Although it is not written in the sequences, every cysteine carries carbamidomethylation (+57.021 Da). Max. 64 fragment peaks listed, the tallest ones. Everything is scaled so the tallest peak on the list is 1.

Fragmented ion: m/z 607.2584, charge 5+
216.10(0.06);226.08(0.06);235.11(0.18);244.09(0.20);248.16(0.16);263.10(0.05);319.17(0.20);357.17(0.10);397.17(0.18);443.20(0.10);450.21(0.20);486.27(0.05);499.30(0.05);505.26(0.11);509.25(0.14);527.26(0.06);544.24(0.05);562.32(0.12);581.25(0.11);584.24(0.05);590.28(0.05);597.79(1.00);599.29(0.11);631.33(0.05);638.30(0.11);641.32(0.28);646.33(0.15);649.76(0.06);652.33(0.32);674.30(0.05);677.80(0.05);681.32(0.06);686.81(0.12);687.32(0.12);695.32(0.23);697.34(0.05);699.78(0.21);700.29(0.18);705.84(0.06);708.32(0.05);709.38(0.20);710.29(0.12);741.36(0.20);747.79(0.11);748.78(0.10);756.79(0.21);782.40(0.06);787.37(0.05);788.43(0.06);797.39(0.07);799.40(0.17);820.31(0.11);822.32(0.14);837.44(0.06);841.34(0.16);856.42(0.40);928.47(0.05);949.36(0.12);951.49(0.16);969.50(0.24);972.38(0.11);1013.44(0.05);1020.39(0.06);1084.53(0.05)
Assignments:
* 319.17 = y3
* 450.21 = y4
* 581.25 = y5
* 710.29 = y6
* 841.34 = y7
* 972.38 = y8
* 699.78 = y12^2
* 756.79 = y13^2
* 822.32 = y14^2
* 631.33 = b6
* 509.25 = b10^2
* 638.30 = b13^2
* 695.32 = b14^2
* 747.79 = y13-H2O^2
* 686.81 = b14-NH3^2
* 687.32 = b14-NH3^2 iso1
Top hit: AALTHHPAAM(ox)SNGNMNTMGHMMEMMGSR (confidence 0.90)
Mods: oxidation on M10
Molecular formula: C119H194N40O39S7
Calculated monoisotopic mass: 3031.2472 Da
Precursor mass error: +2.8 ppm
Explained intensity: 27%
Neutral mass: 3031.256 Da
Order taken from the database: A1-H6, P7-M10, S11-G13, T17-H20, G26-R28

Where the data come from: Origin (species): Homo sapiens. Sample details: strain: U2OS; treatment: hydroxyurea; time: 24 h; extract: His10-SUMO-2 conjugate purification (denaturing). The digestion used trypsin. Fragmentation | HCD.